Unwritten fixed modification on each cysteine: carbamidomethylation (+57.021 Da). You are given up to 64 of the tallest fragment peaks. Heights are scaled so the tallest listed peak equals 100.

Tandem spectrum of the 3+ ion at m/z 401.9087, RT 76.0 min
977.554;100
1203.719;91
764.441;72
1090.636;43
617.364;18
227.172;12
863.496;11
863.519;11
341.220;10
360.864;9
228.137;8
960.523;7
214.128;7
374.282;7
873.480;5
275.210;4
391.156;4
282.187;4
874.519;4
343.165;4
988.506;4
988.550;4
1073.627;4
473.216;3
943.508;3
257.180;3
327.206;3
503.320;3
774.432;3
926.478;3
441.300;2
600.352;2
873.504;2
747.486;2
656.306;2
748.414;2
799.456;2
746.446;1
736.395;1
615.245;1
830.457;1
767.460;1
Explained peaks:
y2+ +KK: 275.210
y3+ +V: 374.282
y4+ +E: 503.320
y5+ +N: 617.364
y6+ +F: 764.441
y7+ +V: 863.496
y8+ +N: 977.554
y9+ +L: 1090.636
b2+ +LL: 227.172
b3+ +N: 341.220
b7+: 830.457
y8-NH3+: 960.523
y9-NH3+: 1073.627
precursor+: 1203.719
int LN: 228.137
int LNV: 327.206
int NEV: 343.165
Best candidate: LLNVFNEVKK
ID confidence: almost certain, 99%
Error: +1.6 ppm | Matched intensity: 83% | Bonds covered: 8 of 9 | Order not shown by the fragments: none

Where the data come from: Taxon: Xenopus laevis. Sample conditions: material: chromatin immunoprecipitate from sperm nuclei replicated in egg extract; extract: formaldehyde cross-linked chromatin immunoprecipitation, in-gel tryptic digest. The enzyme used for digestion was trypsin. Source instrument: TripleTOF 4600.